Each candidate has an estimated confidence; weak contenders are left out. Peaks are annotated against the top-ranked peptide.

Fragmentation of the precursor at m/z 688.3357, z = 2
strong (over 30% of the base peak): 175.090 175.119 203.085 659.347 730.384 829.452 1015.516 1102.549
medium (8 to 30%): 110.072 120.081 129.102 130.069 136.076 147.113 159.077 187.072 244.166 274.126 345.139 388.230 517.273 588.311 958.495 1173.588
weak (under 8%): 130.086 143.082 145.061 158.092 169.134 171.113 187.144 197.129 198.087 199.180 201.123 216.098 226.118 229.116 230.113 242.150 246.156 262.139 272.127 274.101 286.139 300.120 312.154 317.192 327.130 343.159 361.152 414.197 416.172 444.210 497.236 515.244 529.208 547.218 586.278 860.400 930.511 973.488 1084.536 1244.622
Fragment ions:
- y(1) +R, 175.119
- y(2) +A, 246.156
- y(3) +A, 317.192
- y(4) +A, 388.230
- y(5) +E, 517.273
- y(6) +A, 588.311
- y(7) +A, 659.347
- y(8) +A, 730.384
- y(9) +V, 829.452
- y(10) +E, 958.495
- y(11) +G, 1015.516
- y(12) +S, 1102.549
- y(13) +A, 1173.588
- y(14) +A, 1244.622
- b(2) +MA, 203.085
- b(3) +A, 274.126
- b(4) +S, 361.152
- b(6) +GE, 547.218
- y(1)-NH3, 158.092
- y(12)-H2O, 1084.536
- b(6)-H2O, 529.208
- a(2), 175.090
- internal-AA, 143.082
- internal-SG, 145.061
- internal-AS, 159.077
- internal-VA, 171.113
- internal-GE, 187.072
- internal-ASG-H2O, 198.087
- internal-ASG, 216.098
- internal-AAS, 230.113
- internal-VAA, 242.150
- internal-GEV, 286.139
- internal-AAAE, 343.159
- internal-ASGE, 345.139
Leading candidate: MAASGEVAAAEAAAR (prob. 99%)
Formula: C55H94N18O21S
Mass error: +0.5 ppm
Matched intensity: 78%
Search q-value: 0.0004
Source protein: Rho-associated protein kinase let-502 (LOC118273703, A0A9R0DTQ2)
Protein positions: 775-789
Precursor neutral mass: 1374.657 Da

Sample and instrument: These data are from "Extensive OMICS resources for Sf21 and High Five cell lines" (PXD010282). Species listed for the study: Spodoptera frugiperda and Trichoplusia ni. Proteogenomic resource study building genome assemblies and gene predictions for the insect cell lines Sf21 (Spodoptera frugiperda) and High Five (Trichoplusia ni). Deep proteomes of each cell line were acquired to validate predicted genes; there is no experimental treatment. Proteolysis was carried out with trypsin. Fragments with a clear isotope pattern were recalculated as singly charged ions.